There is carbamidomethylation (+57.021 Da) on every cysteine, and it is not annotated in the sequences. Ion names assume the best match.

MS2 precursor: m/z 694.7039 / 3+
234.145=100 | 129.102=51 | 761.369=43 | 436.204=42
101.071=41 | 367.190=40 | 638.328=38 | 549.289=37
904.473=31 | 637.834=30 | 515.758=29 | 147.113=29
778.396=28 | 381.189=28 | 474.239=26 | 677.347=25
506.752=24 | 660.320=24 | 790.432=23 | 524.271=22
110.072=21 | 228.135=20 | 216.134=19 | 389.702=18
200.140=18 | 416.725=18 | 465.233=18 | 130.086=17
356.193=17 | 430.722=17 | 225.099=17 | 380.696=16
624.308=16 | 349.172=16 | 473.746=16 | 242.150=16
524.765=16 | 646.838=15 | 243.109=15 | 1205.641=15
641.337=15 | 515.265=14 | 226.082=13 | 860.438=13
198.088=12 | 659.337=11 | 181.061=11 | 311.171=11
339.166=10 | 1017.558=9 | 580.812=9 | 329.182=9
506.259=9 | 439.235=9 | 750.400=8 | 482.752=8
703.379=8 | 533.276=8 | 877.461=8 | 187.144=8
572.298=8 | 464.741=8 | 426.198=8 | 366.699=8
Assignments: 147.11 y1 +K; 234.15 y2 +S; 349.17 y3 +D; 436.20 y4 +S; 549.29 y5 +L; 677.35 y6 +Q; 790.43 y7 +I; 904.47 y8 +N; 1017.56 y9 +L; 1205.64 y11 +ST; 243.11 b2 +QN; 356.19 b3 +L; 641.34 b5 +ER; 778.40 b6 +H; 389.70 b6^2; 877.46 b7 +V; 439.24 b7^2; 482.75 b8^2 +S; 533.28 b9^2 +T; 646.84 b11^2 +LN; 703.38 b12^2 +I; 129.10 y1-H2O; 130.09 y1-NH3; 216.13 y2-H2O; 659.34 y6-H2O; 660.32 y6-NH3; 225.10 b2-H2O; 226.08 b2-NH3; 339.17 b3-NH3; 624.31 b5-NH3; 761.37 b6-NH3; 380.70 b6-H2O^2; 381.19 b6-NH3^2; 860.44 b7-NH3; 430.72 b7-NH3^2; 473.75 b8-H2O^2; 474.24 b8-NH3^2; 524.27 b9-H2O^2; 524.77 b9-NH3^2; 580.81 b10-H2O^2; 637.83 b11-H2O^2; 638.33 b11-NH3^2; 101.07 a1; 750.40 a6; 200.14 internal-NL-CO; 228.14 internal-NL; 242.15 internal-IQ; 311.17 internal-TLN-H2O; 329.18 internal-TLN; 110.07 immonium H
Assignment: QNLERHVSTLNIQLSDSK
Conf.: 0.99
Other possibilities: none
Mods: none
Chemical formula: C87H148N28O31
Monoisotopic mass: 2081.0865 Da
Precursor mass error: +1.6 ppm
Backbone bonds with an ion: 15 of 17
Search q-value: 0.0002
Taxon: Mus musculus
Precursor neutral mass: 2081.090 Da
Residues whose order the peaks leave open: Q1-N2, E4-R5

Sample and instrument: Material from Mus musculus was analysed. Sample details: treatment: germ-free. The enzyme used for digestion was trypsin. Fragmentation by HCD.